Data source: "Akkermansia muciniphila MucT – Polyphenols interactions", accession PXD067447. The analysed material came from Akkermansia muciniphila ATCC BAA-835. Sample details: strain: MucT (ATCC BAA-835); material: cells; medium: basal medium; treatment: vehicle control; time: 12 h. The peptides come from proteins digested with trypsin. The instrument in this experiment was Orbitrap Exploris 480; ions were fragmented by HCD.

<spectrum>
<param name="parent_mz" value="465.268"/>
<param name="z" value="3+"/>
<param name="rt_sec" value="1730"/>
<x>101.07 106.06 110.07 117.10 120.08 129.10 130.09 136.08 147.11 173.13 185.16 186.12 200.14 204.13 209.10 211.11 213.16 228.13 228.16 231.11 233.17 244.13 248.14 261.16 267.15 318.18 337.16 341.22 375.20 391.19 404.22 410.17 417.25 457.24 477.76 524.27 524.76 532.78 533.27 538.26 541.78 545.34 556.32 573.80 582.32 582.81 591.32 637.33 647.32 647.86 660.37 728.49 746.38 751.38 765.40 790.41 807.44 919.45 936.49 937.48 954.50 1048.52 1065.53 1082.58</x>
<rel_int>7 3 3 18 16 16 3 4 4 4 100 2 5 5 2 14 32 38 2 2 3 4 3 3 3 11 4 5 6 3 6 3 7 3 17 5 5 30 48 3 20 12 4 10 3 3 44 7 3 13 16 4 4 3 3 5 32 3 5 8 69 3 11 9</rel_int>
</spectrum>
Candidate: VIVQFFDKVNGK
Confidence: very high, 99%
Alternatives: nothing close
Formula: C66H104N16O17 | Explained intensity: 82% | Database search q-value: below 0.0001 | From protein: Uncharacterized protein (Amuc_1787, B2UMP9) | Organism: Akkermansia muciniphila | Order not shown by the fragments: none
Annotation: 185.16 a2; 954.50 y8; 533.27 y9-NH3++; 591.32 y10++; 228.13 int. VQ; 807.44 y7; 213.16 b2; 532.78 y9-H2O++; 541.78 y9++; 477.76 y8++; 129.10 y1-H2O; 120.08 immonium F; 660.37 y6; 647.86 y11++; 545.34 y5; 1065.53 y9-NH3; 318.18 y3; 937.48 y8-NH3; 101.07 immonium Q; 417.25 y4; 375.20 int. VQF; 404.22 y7++; 204.13 y2; 936.49 y8-H2O; 200.14 int. VQ-CO; 790.41 y7-NH3; 341.22 int. IVQ; 244.13 int. DK; 147.11 y1; 582.81 y10-NH3++; 538.26 int. FFDK; 130.09 y1-NH3; 410.17 int. FFD; 391.19 int. FDK; 186.12 y2-H2O